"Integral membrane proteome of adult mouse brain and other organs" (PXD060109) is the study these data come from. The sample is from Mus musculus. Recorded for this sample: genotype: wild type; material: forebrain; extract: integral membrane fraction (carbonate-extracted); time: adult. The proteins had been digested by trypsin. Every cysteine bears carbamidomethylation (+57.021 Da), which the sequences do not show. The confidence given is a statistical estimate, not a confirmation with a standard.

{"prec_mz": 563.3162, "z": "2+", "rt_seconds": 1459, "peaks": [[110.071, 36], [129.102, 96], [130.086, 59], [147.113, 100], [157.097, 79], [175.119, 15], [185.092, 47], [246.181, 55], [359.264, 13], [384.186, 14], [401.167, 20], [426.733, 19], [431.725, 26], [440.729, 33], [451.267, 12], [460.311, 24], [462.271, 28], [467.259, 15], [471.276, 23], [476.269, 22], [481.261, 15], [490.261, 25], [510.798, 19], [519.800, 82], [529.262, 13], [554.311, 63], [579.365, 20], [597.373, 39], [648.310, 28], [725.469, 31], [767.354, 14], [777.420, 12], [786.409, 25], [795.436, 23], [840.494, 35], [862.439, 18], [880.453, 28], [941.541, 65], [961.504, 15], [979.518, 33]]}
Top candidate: SPTDKHTLVK (0.99)
Modified residues: none
Formula: C49H84N14O16
Calculated mass: 1124.6190 Da
Error: -1.0 ppm
Share of listed intensity explained: 89%
Backbone bonds with an ion: 9 of 9
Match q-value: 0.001
Measured neutral mass: 1124.618 Da
Stretches of unproven order: none
Matched peaks:
mz,ion
147.113,y1+
129.102,y1-H2O+
519.800,y9++
157.097,a2+
941.541,y8+
554.311,prec-H2O++
130.086,y1-NH3+
246.181,y2+
185.092,b2+
597.373,y5+
110.071,immonium H
840.494,y7+
979.518,b9+
440.729,b8++
725.469,y6+
462.271,y8-H2O++
880.453,b8+
648.310,b6-H2O+
431.725,b8-H2O++
490.261,b9++
460.311,y4+
471.276,y8++
401.167,b4+
579.365,y5-H2O+
510.798,y9-H2O++
862.439,b8-H2O+
481.261,b9-H2O++
961.504,b9-H2O+
384.186,b7++
359.264,y3+
529.262,b5+
451.267,internal-HTLV